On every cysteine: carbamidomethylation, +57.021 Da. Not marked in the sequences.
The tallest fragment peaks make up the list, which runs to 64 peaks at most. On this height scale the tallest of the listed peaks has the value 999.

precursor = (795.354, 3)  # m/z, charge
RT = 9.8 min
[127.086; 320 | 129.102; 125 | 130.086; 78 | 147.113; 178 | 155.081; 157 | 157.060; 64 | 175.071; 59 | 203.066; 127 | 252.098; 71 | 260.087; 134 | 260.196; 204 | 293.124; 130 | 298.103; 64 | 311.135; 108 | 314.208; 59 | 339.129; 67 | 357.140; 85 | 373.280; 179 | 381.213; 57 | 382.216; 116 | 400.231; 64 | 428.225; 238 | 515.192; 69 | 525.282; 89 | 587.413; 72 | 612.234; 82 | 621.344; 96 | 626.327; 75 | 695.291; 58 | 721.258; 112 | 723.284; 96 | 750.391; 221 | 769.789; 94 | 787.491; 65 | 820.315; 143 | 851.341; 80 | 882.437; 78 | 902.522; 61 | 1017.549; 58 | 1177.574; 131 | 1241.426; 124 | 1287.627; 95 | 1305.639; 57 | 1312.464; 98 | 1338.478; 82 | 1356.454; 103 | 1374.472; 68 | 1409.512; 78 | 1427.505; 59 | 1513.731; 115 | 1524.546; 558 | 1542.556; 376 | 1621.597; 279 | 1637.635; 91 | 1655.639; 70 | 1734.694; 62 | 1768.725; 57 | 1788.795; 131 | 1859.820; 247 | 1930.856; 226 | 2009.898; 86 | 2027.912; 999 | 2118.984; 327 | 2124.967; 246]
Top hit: SDGPPAACDAHQCDDAETILLK
Confidence: firm, 99%
Other contenders: nothing close
Modified residues: only the fixed ones | Elemental formula: C97H154N28O38S2 | Explained intensity: 49% | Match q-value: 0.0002 | Neutral mass: 2383.040 Da | Residues the ladder does not order: S1-D2, C8-D9, A10-H11, A16-E17, T18-I19
Assignments:
[127.086; 320 int(GP-CO) | 129.102; 125 y1-H2O | 130.086; 78 y1-NH3 | 147.113; 178 y1 | 155.081; 157 int(GP) | 157.060; 64 unassigned | 175.071; 59 a2 | 203.066; 127 b2 | 252.098; 71 unassigned | 260.087; 134 b3 | 260.196; 204 y2 | 293.124; 130 unassigned | 298.103; 64 unassigned | 311.135; 108 unassigned | 314.208; 59 unassigned | 339.129; 67 b4-H2O | 357.140; 85 b4 | 373.280; 179 y3 | 381.213; 57 unassigned | 382.216; 116 unassigned | 400.231; 64 unassigned | 428.225; 238 unassigned | 515.192; 69 int(PAACD) | 525.282; 89 unassigned | 587.413; 72 y5 | 612.234; 82 unassigned | 621.344; 96 unassigned | 626.327; 75 unassigned | 695.291; 58 unassigned | 721.258; 112 unassigned | 723.284; 96 unassigned | 750.391; 221 unassigned | 769.789; 94 unassigned | 787.491; 65 y7 | 820.315; 143 unassigned | 851.341; 80 unassigned | 882.437; 78 unassigned | 902.522; 61 y8 | 1017.549; 58 y9 | 1177.574; 131 y10 | 1241.426; 124 unassigned | 1287.627; 95 y11-H2O | 1305.639; 57 y11 | 1312.464; 98 unassigned | 1338.478; 82 unassigned | 1356.454; 103 unassigned | 1374.472; 68 unassigned | 1409.512; 78 unassigned | 1427.505; 59 unassigned | 1513.731; 115 y13 | 1524.546; 558 unassigned | 1542.556; 376 unassigned | 1621.597; 279 unassigned | 1637.635; 91 unassigned | 1655.639; 70 unassigned | 1734.694; 62 unassigned | 1768.725; 57 unassigned | 1788.795; 131 y15 | 1859.820; 247 y16 | 1930.856; 226 y17 | 2009.898; 86 y18-H2O | 2027.912; 999 y18 | 2118.984; 327 unassigned | 2124.967; 246 y19]

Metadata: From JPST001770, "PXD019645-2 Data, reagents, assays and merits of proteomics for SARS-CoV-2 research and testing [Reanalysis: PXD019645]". Enzyme: trypsin. MS/MS acquired on Orbitrap Fusion Lumos.